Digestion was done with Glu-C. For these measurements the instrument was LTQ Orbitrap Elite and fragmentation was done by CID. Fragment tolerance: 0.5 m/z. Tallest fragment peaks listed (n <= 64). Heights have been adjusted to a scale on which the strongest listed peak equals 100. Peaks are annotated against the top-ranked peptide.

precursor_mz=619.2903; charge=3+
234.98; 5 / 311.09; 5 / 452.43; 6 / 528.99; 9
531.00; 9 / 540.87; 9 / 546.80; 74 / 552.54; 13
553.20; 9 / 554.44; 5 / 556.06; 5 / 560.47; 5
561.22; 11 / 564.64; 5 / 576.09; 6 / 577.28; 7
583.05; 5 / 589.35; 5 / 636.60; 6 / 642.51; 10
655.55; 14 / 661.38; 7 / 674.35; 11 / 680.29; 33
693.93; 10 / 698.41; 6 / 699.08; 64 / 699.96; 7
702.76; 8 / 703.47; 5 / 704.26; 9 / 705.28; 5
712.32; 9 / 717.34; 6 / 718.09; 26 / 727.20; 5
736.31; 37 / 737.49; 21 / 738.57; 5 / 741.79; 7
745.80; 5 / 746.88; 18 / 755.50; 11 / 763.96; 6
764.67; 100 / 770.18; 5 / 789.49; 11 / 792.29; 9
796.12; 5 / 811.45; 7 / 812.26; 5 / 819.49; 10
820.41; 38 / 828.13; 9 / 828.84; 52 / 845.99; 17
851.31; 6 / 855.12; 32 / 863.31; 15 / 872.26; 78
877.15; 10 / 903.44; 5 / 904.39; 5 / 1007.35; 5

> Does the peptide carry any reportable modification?
Yes, namely carbamidomethylation on C9.

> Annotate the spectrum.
{"234.98": "y2+", "561.22": "b10++", "655.55": "y11++", "699.08": "y12++", "736.31": "y6+", "737.49": "y6+ iso1", "755.50": "y13-H2O++", "764.67": "y13++", "811.45": "b14++", "819.49": "y14-H2O++", "828.84": "y14++", "845.99": "b15-H2O++", "851.31": "y7+", "855.12": "b15++", "872.26": "y15++"}

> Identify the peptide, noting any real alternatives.
ISQMSVKAC(+57.02)DPKEFSE (prob. 99%)

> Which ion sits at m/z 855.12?
The peak at m/z 855.12 is b15++: the first 15 residues (ISQMSVKACDPKEFS), charge 2+.

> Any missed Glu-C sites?
1: after E13.